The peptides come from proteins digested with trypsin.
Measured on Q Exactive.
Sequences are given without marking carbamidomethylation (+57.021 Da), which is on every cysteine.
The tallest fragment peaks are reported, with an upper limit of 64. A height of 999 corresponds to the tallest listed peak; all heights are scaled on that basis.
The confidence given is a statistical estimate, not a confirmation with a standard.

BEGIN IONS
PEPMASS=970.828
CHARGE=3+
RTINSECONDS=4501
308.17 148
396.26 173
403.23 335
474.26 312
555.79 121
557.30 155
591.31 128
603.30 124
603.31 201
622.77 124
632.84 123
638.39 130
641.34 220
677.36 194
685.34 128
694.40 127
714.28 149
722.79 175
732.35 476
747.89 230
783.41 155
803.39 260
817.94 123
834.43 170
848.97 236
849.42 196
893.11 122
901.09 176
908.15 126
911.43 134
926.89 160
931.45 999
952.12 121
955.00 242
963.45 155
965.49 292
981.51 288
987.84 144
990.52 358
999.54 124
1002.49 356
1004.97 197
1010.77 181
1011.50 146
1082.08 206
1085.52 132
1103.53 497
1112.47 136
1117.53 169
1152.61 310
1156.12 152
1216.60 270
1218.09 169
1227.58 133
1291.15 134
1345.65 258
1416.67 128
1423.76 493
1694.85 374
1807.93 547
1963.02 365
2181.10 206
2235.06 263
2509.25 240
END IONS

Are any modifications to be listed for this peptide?
Modifications to report: none.

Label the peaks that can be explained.
403.23 y4; 474.26 y5 +A; 603.31 y6 +E; 732.35 y7 +E; 803.39 y8 +A; 931.45 y9 +Q; 1002.49 y10 +A; 1103.53 y11 +T; 1216.60 y12 +L; 1345.65 y13 +E; 638.39 b6; 1152.61 b12; 641.34 b13^2 +E; 1423.76 b15 +AA; 747.89 b16^2 +A; 783.41 b17^2 +A; 1694.85 b18 +E; 1807.93 b19 +L; 955.00 b20^2 +T; 990.52 b21^2 +A; 1085.52 y11-H2O; 965.49 b10-NH3; 1963.02 b21-NH3; 981.51 b21-H2O^2

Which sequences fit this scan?
ELKPAVASADAVEAAAAELTAQAEEAANAK
Estimated confidence: almost certain, 99%
Other candidates: none

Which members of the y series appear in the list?
y4, y5, y6, y7, y8, y9, y10, y11, y12 and y13.

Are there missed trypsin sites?
No missed sites.